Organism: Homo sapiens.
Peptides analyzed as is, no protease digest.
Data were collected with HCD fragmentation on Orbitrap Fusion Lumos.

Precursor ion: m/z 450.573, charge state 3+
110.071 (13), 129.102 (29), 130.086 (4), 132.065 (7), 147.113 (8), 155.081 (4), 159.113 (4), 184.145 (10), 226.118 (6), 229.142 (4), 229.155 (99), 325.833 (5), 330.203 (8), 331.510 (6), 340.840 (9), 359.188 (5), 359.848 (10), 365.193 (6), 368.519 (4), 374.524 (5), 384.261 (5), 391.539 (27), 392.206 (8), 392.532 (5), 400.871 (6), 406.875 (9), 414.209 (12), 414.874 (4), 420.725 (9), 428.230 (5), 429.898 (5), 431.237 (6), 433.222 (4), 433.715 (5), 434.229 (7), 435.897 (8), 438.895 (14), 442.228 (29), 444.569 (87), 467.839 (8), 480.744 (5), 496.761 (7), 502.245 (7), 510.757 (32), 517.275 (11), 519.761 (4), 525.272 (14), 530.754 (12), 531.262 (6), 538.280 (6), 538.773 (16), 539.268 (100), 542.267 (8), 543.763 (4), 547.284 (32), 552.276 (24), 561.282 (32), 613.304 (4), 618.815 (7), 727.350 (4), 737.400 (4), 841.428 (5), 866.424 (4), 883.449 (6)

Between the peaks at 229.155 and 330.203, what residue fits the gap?
The interval measures 101.048 and matches threonine (T), residue mass 101.048.

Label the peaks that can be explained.
y2 +PL at 229.155 | y3 +T at 330.203 | y6 +NRH at 737.400 | b4 at 414.209 | b5 +Q at 542.267 | b6 +A at 613.304 | b7 +N at 727.350 | b8 +R at 883.449 | b8++ at 442.228 | b9++ +H at 510.757 | b10++ +T at 561.282 | b8-NH3 at 866.424 | b8-H2O++ at 433.222 | b8-NH3++ at 433.715 | b9-NH3++ at 502.245 | b10-H2O++ at 552.276 | p-H2O+++ at 444.569 | immonium H at 110.071

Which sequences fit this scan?
REGAQANRHTPL
Estimated probability: 0.99

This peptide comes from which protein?
Methylcrotonoyl-CoA carboxylase subunit alpha, mitochondrial (MCCC1, Q96RQ3), residues 700 to 711.

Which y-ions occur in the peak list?
y2, y3 and y6.

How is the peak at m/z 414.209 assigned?
m/z 414.209 corresponds to b4, i.e. the first 4 residues (REGA), charge 1+.

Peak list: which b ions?
b4, b5, b6, b7, b8, b9 and b10.